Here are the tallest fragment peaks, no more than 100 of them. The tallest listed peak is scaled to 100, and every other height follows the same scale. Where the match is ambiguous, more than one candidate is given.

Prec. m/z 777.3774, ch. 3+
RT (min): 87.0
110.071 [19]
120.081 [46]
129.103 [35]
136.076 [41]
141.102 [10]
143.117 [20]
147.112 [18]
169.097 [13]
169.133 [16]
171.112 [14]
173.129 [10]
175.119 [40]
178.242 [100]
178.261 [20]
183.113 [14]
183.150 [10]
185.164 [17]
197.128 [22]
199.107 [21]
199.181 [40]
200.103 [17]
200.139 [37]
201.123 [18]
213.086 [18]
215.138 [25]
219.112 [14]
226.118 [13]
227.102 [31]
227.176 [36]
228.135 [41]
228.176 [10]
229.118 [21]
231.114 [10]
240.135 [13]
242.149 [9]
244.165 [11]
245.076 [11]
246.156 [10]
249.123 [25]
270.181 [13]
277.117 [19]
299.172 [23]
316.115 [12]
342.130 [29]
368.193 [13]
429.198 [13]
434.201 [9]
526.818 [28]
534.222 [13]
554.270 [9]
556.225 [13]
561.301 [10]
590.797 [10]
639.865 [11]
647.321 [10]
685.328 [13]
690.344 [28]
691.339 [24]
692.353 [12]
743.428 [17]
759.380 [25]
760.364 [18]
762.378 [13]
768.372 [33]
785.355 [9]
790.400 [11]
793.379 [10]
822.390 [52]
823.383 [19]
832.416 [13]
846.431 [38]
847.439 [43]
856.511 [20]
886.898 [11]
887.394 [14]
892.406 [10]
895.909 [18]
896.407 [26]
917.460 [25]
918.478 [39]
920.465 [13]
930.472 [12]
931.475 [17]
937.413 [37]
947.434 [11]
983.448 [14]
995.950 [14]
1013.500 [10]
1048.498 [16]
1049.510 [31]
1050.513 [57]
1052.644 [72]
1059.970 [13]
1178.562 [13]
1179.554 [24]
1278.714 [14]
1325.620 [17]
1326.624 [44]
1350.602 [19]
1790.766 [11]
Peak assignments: y1 +R (175.119), y2 +A (246.156), y5 +YEF (685.328), y6 +H (822.390), y7 +N[Deamidated] (937.413), y8 +L (1050.513), y11 +DNA (1350.602), y15 (1790.766), y15^2+ (895.909), b2 +NL (228.135), b3 +A (299.172), b16^2+ (823.383), y15-H2O^2+ (886.898), y15-NH3^2+ (887.394), b17-NH3^2+ (896.407), a2 (200.139), internal-AAG (200.103), internal-AGI (242.149), internal-PDE (342.130), internal-PDEVD (556.225), imm H (110.071), imm F (120.081), imm Y (136.076)
First choice: NLAAGIPDEVDNALN[Deamidated]HYEFAR, probability 98%
Modified residues: deamidation on N15
Chemical formula: C102H152N28O35
Error: +5.5 ppm
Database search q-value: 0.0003

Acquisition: Taxonomy: Moorella thermoacetica ATCC 39073. The sample: strain: ATCC 39073. Cleavage enzyme: trypsin. How were the spectra acquired? On Orbitrap Fusion Lumos, using HCD.